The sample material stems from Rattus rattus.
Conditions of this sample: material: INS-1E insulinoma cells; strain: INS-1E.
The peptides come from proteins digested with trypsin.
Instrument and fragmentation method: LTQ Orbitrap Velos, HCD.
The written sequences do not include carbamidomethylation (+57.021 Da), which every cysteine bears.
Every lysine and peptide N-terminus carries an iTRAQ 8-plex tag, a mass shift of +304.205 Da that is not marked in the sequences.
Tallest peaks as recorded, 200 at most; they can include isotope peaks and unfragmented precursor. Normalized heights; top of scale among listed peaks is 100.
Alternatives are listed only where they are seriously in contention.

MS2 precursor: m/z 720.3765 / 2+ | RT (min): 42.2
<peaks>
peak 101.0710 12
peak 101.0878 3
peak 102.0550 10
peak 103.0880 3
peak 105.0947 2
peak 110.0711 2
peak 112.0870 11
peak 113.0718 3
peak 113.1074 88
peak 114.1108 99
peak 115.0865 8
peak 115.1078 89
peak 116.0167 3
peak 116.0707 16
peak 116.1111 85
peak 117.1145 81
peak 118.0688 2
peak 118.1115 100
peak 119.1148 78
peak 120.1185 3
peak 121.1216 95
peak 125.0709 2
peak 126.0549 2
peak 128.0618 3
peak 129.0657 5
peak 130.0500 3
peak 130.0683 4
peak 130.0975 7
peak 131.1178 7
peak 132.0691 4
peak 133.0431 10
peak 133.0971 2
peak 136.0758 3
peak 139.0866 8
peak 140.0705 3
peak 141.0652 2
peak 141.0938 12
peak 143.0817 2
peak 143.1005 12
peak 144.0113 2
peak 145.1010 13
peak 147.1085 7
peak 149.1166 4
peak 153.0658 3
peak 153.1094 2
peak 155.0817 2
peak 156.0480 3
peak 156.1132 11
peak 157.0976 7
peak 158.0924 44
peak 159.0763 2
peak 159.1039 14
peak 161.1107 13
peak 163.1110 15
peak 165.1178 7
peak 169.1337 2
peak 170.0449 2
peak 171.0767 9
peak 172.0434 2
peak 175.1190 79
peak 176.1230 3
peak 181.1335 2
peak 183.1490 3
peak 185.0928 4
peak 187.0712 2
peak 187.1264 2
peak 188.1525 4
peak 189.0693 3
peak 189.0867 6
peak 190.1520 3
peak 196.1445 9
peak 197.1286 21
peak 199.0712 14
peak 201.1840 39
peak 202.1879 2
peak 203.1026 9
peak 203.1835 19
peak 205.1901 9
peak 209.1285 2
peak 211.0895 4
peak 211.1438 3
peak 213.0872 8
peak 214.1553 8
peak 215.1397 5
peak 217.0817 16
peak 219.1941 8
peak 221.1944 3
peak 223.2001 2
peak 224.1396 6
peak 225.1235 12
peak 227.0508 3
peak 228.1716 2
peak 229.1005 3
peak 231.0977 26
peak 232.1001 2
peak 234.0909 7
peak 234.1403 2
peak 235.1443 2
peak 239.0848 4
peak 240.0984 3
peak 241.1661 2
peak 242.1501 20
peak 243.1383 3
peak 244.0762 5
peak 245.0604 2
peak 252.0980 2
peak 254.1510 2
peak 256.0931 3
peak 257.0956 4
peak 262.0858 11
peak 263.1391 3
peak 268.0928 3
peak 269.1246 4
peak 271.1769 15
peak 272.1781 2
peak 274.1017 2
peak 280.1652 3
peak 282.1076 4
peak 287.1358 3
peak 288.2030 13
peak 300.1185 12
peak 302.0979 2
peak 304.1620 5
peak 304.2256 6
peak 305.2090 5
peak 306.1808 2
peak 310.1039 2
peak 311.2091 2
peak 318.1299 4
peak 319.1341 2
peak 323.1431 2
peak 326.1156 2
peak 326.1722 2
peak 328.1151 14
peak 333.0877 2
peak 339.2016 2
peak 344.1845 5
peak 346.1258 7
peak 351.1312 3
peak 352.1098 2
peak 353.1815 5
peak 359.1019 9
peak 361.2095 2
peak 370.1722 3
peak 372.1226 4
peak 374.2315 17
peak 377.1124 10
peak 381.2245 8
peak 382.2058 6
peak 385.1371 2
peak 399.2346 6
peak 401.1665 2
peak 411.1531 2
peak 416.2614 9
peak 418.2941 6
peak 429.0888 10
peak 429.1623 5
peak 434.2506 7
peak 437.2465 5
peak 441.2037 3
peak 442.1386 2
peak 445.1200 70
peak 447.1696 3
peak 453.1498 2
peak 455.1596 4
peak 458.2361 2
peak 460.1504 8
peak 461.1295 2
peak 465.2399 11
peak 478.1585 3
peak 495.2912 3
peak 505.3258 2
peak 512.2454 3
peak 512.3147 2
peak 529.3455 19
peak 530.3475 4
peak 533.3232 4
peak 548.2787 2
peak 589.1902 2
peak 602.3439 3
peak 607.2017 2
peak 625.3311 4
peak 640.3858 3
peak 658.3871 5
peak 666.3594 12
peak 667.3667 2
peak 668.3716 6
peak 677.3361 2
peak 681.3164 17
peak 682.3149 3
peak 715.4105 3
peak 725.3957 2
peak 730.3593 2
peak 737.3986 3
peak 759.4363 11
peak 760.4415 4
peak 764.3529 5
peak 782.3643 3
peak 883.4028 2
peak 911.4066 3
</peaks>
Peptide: CTDTELQLR, probability 99%
Formula: C52[13C]7H102N17[15N]O21S
Monoisotopic mass: 1438.7393 Da
Bonds covered: 7 of 8
Stretches of unproven order: T2-D3
Annotation: 101.0710 = immonium Q; 102.0550 = immonium E; 112.0870 = immonium R-NH3; 113.1074 = tag reporter; 114.1108 = tag reporter; 115.1078 = tag reporter; 116.1111 = tag reporter; 117.1145 = tag reporter; 118.1115 = tag reporter; 119.1148 = tag reporter; 120.1185 = tag reporter; 121.1216 = tag reporter; 133.0431 = immonium C(cam); 158.0924 = y1-NH3; 175.1190 = y1; 176.1230 = y1 13C; 271.1769 = y2-NH3; 272.1781 = y2-NH3 13C; 288.2030 = y2; 300.1185 = int(TDT-H2O); 305.2090 = cleaved tag; 318.1299 = int(TDT); 319.1341 = int(TDT) 13C; 326.1722 = int(TEL-H2O); 328.1151 = int(DTE-H2O); 344.1845 = int(TEL); 346.1258 = int(DTE); 399.2346 = y3-NH3; 416.2614 = y3; 437.2465 = a1; 447.1696 = int(TDTE); 465.2399 = b1; 512.3147 = y4-NH3; 529.3455 = y4; 530.3475 = y4 13C; 548.2787 = b2-H2O; 658.3871 = y5; 681.3164 = b3; 682.3149 = b3 13C; 759.4363 = y6; 760.4415 = y6 13C; 764.3529 = b4-H2O; 782.3643 = b4; 883.4028 = a5; 911.4066 = b5